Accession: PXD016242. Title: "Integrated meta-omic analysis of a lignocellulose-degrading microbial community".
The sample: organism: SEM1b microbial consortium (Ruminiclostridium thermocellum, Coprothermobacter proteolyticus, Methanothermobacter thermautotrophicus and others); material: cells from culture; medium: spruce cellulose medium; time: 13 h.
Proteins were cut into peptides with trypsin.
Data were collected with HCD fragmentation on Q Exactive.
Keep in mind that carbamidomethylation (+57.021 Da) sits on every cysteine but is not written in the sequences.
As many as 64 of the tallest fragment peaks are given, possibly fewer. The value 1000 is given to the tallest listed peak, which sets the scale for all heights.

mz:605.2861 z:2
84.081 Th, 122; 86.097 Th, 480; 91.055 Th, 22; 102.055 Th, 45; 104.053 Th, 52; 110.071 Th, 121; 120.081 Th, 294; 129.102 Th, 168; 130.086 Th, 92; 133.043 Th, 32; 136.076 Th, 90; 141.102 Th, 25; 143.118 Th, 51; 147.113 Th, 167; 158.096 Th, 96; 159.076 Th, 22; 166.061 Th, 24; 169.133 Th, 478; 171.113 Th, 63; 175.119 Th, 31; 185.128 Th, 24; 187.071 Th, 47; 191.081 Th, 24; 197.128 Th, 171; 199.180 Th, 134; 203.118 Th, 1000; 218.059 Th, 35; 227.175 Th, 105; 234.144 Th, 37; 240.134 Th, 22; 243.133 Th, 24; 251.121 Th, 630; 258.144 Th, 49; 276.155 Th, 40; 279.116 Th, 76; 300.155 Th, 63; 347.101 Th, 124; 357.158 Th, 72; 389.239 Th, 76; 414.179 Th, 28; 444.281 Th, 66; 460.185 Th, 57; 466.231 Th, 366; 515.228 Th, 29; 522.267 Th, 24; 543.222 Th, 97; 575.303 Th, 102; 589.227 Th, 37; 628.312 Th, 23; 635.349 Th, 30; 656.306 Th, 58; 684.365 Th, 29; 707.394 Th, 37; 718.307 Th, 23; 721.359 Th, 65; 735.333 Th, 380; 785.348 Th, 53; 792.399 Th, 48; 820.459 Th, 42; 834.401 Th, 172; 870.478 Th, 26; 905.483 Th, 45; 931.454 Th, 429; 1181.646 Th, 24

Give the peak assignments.
84.081: imm K-NH3
86.097: imm L/I
102.055: imm E
104.053: imm M
120.081: imm F
129.102: y1-H2O
130.086: y1-NH3
133.043: imm C(cam)
147.113: y1
159.076: GE-CO internal
169.133: PV-CO internal
187.071: GE internal
197.128: PV internal
218.059: CG internal
243.133: EL internal
251.121: a2
258.144: y2-H2O
276.155: y2
279.116: b2
300.155: GEL internal
347.101: CGE internal
357.158: PVC internal
389.239: y3
414.179: PVCG internal
460.185: CGEL internal
466.231: y8++
543.222: PVCGE internal
575.303: y5
656.306: PVCGEL internal
718.307: y6-NH3
735.333: y6
834.401: y7
931.454: y8

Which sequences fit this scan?
FMPVCGELEK - almost certain, 99%

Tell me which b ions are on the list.
b2.

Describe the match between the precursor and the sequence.
The expected m/z is 605.2858, making the error +0.6 ppm.

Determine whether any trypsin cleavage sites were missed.
Zero.

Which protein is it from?
Adenosylhomocysteinase (ahcY, B5Y6W7, Coprothermobacter proteolyticus), residues 23 to 32.